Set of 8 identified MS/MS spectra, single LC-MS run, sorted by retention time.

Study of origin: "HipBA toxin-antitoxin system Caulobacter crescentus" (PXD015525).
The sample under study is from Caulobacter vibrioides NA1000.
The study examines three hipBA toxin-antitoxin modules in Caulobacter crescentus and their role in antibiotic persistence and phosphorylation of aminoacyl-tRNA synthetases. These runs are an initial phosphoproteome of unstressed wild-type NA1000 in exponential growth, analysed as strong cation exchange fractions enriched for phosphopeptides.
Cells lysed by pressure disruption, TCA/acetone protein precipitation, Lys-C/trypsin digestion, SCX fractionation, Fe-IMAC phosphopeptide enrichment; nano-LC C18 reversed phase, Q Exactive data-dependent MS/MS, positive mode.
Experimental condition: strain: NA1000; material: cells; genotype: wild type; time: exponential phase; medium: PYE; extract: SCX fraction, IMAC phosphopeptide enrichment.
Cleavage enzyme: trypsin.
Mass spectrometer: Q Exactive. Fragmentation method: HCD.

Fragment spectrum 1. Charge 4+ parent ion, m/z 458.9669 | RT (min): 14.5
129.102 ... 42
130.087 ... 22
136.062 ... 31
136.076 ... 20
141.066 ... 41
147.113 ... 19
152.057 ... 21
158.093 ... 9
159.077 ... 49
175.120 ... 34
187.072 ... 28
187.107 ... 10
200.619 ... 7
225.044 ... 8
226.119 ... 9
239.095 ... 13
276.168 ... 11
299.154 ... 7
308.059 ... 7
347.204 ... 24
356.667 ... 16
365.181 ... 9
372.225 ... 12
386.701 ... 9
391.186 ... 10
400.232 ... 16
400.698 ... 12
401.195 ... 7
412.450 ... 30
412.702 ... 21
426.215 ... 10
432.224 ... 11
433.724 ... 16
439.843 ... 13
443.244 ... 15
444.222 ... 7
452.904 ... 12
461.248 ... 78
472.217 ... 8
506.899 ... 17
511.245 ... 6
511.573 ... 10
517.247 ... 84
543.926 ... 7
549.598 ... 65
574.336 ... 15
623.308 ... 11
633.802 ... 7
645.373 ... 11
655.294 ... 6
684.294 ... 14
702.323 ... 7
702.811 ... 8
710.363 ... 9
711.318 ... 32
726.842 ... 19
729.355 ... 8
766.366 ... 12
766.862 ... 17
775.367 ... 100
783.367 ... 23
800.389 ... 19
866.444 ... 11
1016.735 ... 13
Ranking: {"GEPPADREDFERETGK": "highly likely, 90%"}
What each peak is:
147.11 → y(1)
866.44 → y(7)
433.72 → y(7)++
726.84 → y(12)++
775.37 → y(13)++
517.25 → y(13)+++
549.60 → y(14)+++
412.45 → y(14)++++
187.07 → b(2)
129.10 → y(1)-H2O
130.09 → y(1)-NH3
187.11 → y(2)-NH3
766.37 → y(13)-H2O++
159.08 → a(2)
444.22 → int RETG
472.22 → int ADRE
684.29 → int PADRED
412.70 → y(14)++++ 13C
766.86 → y(13)-H2O++ 13C
Likely co-fragmented peptide: KDRVDDALNATR (3+), giving y(1) 175.12, y(2) 276.17, y(3) 347.20, b(3) 400.23, y(4) 461.25, y(6) 645.37, b(6) 729.36, b(7) 800.39

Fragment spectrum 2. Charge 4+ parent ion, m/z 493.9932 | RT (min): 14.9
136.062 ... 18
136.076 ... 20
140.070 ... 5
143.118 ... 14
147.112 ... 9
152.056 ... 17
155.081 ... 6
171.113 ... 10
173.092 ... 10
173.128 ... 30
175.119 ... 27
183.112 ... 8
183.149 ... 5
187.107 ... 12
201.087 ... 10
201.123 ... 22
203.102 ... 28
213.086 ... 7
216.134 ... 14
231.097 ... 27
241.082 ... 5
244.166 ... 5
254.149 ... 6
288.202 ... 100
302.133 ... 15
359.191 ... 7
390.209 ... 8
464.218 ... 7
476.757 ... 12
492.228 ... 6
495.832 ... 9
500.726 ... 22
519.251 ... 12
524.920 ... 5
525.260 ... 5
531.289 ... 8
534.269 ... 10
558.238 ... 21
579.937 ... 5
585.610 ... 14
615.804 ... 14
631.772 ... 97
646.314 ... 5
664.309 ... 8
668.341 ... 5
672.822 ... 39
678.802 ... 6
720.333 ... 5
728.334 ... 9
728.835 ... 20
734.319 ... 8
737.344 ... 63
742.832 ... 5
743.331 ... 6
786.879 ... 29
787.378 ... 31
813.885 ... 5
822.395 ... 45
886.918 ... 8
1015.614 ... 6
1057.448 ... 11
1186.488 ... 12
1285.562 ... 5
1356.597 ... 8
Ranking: {"VTEAVENYDRQHQDLR": "almost certain, 99%"}
What each peak is:
175.12 → y(1)
288.20 → y(2)
531.29 → y(4)
668.34 → y(5)
476.76 → y(7)++
534.27 → y(8)++
615.80 → y(9)++
672.82 → y(10)++
737.34 → y(11)++
786.88 → y(12)++
524.92 → y(12)+++
822.40 → y(13)++
886.92 → y(14)++
201.12 → b(2)
525.26 → y(8)-H2O++
664.31 → y(10)-NH3++
728.33 → y(11)-H2O++
728.84 → y(11)-NH3++
813.89 → y(13)-NH3++
183.11 → b(2)-H2O
173.13 → a(2)
143.12 → int AV-CO
171.11 → int AV
173.09 → int EA-CO
201.09 → int EA
203.10 → int TE-CO
213.09 → int TE-H2O
231.10 → int TE
302.13 → int TEA
136.08 → Imm-Y
787.38 → y(12)++ 13C

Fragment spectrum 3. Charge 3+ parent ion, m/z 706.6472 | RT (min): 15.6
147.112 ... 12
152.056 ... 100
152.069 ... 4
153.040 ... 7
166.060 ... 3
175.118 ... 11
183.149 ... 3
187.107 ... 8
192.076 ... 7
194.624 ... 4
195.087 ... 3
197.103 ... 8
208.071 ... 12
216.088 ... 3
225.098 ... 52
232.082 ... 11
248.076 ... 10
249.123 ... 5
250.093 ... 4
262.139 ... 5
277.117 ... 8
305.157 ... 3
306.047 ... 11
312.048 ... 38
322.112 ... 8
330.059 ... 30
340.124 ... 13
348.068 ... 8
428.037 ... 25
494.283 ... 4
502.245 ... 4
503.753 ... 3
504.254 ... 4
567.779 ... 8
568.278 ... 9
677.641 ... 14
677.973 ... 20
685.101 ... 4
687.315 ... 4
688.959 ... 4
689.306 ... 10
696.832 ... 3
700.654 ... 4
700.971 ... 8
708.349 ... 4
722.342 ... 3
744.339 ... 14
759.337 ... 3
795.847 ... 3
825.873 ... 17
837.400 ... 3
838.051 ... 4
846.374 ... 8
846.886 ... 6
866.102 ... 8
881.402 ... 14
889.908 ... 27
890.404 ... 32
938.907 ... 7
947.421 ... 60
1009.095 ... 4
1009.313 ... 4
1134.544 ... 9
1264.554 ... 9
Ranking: {"SHDQYNTTVYGQDDRYR": "almost certain, 99%"}
What each peak is:
175.12 → y(1)
494.28 → y(3)
305.16 → y(4)++
687.32 → y(11)++
744.34 → y(12)++
825.87 → y(13)++
889.91 → y(14)++
947.42 → y(15)++
225.10 → b(2)
340.12 → b(3)
881.40 → y(14)-NH3++
938.91 → y(15)-NH3++
322.11 → b(3)-H2O
197.10 → a(2)
700.97 → prec-NH3+++
890.40 → y(14)++ 13C

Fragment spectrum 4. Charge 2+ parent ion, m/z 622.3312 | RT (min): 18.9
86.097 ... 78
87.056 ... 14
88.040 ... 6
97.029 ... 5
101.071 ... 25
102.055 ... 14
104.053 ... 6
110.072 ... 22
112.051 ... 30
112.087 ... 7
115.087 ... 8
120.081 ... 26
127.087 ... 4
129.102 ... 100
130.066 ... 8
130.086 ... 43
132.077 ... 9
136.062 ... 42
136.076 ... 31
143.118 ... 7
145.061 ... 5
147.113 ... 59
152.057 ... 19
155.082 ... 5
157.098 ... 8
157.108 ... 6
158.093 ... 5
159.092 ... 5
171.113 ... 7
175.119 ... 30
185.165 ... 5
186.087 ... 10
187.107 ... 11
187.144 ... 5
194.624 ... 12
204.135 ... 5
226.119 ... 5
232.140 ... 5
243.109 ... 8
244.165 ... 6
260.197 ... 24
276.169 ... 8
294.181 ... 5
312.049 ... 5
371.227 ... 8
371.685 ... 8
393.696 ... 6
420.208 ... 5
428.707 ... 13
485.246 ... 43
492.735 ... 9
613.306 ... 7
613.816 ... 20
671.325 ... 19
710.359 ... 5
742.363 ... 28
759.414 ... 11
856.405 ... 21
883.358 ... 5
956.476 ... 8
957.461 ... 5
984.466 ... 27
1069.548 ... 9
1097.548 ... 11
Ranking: {"RNVDWANQLK": "almost certain, 99%"}
What each peak is:
147.11 → y(1)
260.20 → y(2)
759.41 → y(6)
485.25 → b(4)
671.33 → b(5)
742.36 → b(6)
371.69 → b(6)++
856.41 → b(7)
428.71 → b(7)++
984.47 → b(8)
492.74 → b(8)++
1097.55 → b(9)
129.10 → y(1)-H2O
130.09 → y(1)-NH3
371.23 → y(3)-NH3
956.48 → y(8)-NH3
1069.55 → y(9)-H2O
613.82 → prec-NH3++
158.09 → int AN-CO
186.09 → int AN
243.11 → int NQ
86.10 → Imm-L/I
87.06 → Imm-N
88.04 → Imm-D
101.07 → Imm-Q
112.09 → Imm-R-NH3
159.09 → Imm-W

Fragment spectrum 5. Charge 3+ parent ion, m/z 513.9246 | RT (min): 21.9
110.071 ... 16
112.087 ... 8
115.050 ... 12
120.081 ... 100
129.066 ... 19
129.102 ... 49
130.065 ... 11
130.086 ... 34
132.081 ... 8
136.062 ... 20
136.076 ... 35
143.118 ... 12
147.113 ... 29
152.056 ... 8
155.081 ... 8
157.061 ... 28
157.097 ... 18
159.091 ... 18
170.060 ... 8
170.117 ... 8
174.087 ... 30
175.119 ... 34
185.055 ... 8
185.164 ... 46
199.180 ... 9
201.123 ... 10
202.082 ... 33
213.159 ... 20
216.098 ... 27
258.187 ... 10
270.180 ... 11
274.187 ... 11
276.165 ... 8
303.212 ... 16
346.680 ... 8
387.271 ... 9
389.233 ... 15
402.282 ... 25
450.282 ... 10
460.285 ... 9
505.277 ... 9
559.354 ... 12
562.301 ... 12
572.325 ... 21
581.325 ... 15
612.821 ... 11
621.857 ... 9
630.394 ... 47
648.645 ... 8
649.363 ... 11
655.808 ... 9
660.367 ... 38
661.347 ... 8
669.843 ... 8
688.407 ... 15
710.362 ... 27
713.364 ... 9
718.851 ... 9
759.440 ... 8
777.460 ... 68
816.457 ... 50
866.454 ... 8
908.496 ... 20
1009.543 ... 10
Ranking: {"NSNTNTMFDIVRK": "almost certain, 99%"}
What each peak is:
147.11 → y(1)
303.21 → y(2)
402.28 → y(3)
258.19 → y(4)++
630.39 → y(5)
777.46 → y(6)
389.23 → y(6)++
908.50 → y(7)
1009.54 → y(8)
505.28 → y(8)++
562.30 → y(9)++
612.82 → y(10)++
669.84 → y(11)++
713.36 → y(12)++
202.08 → b(2)
129.10 → y(1)-H2O
130.09 → y(1)-NH3
759.44 → y(6)-H2O
185.06 → b(2)-NH3
174.09 → a(2)
185.16 → int IV-CO
213.16 → int IV
216.10 → int NT
112.09 → Imm-R-NH3
120.08 → Imm-F

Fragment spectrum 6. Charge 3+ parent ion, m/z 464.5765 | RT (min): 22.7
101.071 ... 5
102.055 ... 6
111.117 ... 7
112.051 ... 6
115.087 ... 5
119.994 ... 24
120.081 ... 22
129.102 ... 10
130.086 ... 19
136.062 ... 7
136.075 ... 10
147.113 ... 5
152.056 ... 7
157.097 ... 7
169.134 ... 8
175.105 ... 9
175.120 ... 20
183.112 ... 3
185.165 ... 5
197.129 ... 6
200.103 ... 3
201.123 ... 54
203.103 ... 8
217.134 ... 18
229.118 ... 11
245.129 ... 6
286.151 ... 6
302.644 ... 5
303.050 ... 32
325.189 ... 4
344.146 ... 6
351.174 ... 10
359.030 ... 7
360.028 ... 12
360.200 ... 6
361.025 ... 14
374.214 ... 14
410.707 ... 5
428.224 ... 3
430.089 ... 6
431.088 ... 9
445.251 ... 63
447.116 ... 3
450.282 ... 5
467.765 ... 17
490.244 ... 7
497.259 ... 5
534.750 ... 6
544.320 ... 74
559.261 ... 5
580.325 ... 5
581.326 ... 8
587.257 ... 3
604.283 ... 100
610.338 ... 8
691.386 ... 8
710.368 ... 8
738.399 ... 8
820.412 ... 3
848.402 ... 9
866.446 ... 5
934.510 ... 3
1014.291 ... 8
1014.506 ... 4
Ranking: {"DRFANPFVAAQR": "almost certain, 99%"}
What each peak is:
175.12 → y(1)
374.21 → y(3)
445.25 → y(4)
544.32 → y(5)
691.39 → y(6)
490.24 → b(4)
604.28 → b(5)
302.64 → b(5)++
351.17 → b(6)++
848.40 → b(7)
286.15 → y(2)-NH3
428.22 → y(4)-NH3
587.26 → b(5)-NH3
820.41 → a(7)
200.10 → int AQ
217.13 → int PF-CO
245.13 → int PF
101.07 → Imm-Q
120.08 → Imm-F

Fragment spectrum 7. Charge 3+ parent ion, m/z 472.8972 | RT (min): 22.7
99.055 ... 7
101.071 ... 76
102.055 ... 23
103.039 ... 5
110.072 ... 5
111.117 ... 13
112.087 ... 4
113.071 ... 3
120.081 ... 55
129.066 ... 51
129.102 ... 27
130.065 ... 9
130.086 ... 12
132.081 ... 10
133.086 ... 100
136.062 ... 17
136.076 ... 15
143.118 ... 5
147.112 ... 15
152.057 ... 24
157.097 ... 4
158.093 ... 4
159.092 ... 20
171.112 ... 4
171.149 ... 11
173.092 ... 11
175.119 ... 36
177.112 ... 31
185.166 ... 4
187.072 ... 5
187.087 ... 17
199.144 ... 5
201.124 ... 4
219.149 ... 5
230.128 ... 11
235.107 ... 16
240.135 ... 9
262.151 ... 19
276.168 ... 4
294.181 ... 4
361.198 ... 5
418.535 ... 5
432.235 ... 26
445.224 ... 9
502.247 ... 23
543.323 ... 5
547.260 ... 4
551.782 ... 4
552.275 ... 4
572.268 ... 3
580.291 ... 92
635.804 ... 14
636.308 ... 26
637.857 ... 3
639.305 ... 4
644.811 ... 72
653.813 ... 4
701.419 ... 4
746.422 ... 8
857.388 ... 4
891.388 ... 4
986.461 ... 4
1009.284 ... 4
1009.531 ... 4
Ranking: {"GAEGVNWRDAWR": "almost certain, 99%"}
What each peak is:
175.12 → y(1)
361.20 → y(2)
432.24 → y(3)
547.26 → y(4)
445.22 → y(6)++
502.25 → y(7)++
551.78 → y(8)++
580.29 → y(9)++
644.81 → y(10)++
129.07 → b(2)
158.09 → y(1)-NH3
986.46 → y(7)-NH3
635.80 → y(10)-H2O++
101.07 → a(2)
129.10 → int GV-CO
157.10 → int GV
187.07 → int EG
102.06 → Imm-E
112.09 → Imm-R-NH3
159.09 → Imm-W

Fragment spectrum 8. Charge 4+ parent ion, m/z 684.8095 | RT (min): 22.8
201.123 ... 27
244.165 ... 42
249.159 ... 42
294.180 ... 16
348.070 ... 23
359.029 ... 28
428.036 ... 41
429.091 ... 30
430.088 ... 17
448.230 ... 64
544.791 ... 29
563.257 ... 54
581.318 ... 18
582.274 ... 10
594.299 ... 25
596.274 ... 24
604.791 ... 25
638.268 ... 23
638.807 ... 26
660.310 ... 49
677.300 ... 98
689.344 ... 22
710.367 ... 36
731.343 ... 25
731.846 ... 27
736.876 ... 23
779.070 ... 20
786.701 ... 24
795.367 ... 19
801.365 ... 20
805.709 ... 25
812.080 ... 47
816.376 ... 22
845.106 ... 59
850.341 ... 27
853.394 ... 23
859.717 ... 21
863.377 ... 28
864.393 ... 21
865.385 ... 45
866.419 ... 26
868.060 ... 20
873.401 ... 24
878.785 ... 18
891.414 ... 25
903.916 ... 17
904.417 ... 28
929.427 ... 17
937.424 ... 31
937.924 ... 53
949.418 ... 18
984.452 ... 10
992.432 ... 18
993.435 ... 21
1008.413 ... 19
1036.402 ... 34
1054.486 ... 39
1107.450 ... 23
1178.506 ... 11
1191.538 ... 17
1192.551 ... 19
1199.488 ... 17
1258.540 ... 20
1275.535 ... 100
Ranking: {"AASDAYRINAYHQPADEWNDSWR": "highly likely, 90%"}
What each peak is:
448.23 → y(3)
563.26 → y(4)
677.30 → y(5)
863.38 → y(6)
992.43 → y(7)
1107.45 → y(8)
1275.54 → y(10)
638.27 → y(10)++
865.39 → y(21)+++
731.34 → b(13)++
582.27 → b(16)+++
937.42 → b(17)++
864.39 → b(16)-NH3++
731.85 → b(13)++ 13C
937.92 → b(17)++ 13C
993.44 → y(7) 13C